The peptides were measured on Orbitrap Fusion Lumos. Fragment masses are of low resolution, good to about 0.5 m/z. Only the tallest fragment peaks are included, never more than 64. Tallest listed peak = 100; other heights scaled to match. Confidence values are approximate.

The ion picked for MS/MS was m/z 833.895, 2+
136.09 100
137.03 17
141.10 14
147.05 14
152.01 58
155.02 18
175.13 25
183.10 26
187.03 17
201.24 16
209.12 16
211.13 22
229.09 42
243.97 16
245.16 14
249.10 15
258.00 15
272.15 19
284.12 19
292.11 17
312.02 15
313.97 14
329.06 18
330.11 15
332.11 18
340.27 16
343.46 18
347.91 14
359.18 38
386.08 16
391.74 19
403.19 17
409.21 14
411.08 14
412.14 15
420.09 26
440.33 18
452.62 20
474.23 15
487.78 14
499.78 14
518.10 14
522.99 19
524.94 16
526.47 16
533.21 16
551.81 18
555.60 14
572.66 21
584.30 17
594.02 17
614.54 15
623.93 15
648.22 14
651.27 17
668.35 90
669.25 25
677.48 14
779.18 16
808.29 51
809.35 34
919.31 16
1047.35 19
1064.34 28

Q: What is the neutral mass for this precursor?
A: Subtract 1.00728 from the m/z and multiply the result by 2: 1665.775 Da.

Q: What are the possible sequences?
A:
1. IDLYQQAS[+79.9663]PPDALR, probability 0.99

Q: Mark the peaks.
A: 136.09 (imm Y), 668.35 (y6), 808.29 (y8-H3PO4), 229.09 (b2), 359.18 (y3), 809.35 (y8-H3PO4 13C), 175.13 (y1), 669.25 (y6 13C), 211.13 (b2-H2O), 201.24 (a2), 474.23 (y4)

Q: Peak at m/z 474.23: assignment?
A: m/z 474.23 is labelled y4, which refers to the last 4 residues (DALR), charge 1+.

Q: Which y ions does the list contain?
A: y1, y3, y4 and y6.

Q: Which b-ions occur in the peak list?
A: b2.

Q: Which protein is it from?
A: Protein PRRC2A (Prrc2a, Q7TSC1), residues 2107 to 2120.